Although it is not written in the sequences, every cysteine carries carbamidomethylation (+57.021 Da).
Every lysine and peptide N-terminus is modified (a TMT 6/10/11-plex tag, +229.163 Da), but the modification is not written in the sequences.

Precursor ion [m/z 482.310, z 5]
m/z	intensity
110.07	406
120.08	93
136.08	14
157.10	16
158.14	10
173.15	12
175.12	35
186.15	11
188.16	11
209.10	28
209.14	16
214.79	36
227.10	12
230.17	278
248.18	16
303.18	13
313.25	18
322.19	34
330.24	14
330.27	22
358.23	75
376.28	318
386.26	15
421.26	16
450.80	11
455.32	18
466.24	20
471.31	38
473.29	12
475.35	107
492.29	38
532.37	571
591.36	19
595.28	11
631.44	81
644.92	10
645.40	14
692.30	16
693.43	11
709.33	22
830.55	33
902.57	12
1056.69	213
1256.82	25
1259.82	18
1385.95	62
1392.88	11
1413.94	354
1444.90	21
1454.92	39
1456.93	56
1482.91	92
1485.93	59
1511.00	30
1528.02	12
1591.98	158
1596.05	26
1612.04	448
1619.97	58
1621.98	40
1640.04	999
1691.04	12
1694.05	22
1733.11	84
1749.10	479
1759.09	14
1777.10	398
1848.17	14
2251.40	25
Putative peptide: QLLKDKPEHVGVK, 99%
PTMs: only the fixed ones; Protein match: Iron-sulfur cluster assembly 1 homolog, mitochondrial (ISCA1, Q9BUE6); Residues: 37-49; Protein's organism: Homo sapiens; Neutral mass: 2406.514 Da
Ion assignments:
b8	1640.04
y3	532.37
a9	1749.10
a8	1612.04
imm H	110.07
b9	1777.10
b6	1413.94
y1	376.28
cleaved tag	230.17
b5	1056.69
y2	475.35
y4	631.44
b1	358.23
a6	1385.95
b2	471.31
int. KDK	830.55
b7	1511.00
int. KP	455.32
int. VG	157.10
b9-H2O	1759.09
a1	330.24
int. KD	473.29
int. PE	227.10

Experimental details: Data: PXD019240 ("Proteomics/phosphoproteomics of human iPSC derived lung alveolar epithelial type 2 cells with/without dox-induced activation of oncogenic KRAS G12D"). Species: Homo sapiens. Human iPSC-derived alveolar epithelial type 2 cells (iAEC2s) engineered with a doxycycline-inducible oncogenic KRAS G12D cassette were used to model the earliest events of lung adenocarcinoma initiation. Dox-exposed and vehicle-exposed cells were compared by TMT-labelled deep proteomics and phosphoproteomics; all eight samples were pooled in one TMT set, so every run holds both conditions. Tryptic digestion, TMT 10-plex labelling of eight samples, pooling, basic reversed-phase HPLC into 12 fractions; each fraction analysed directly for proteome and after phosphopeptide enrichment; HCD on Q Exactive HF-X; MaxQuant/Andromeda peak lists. Sample details: strain: iPSC line with NKX2-1 GFP and SFTPC tdTomato reporters; material: iPSC-derived alveolar epithelial type 2 cells; genotype: doxycycline-inducible KRAS G12D in AAVS1; extract: whole proteome; tmt mix: doxycycline vs vehicle. Cleavage enzyme: trypsin. Measured on Q Exactive HF-X. Charge deconvolution was applied to those fragments whose charge was readable.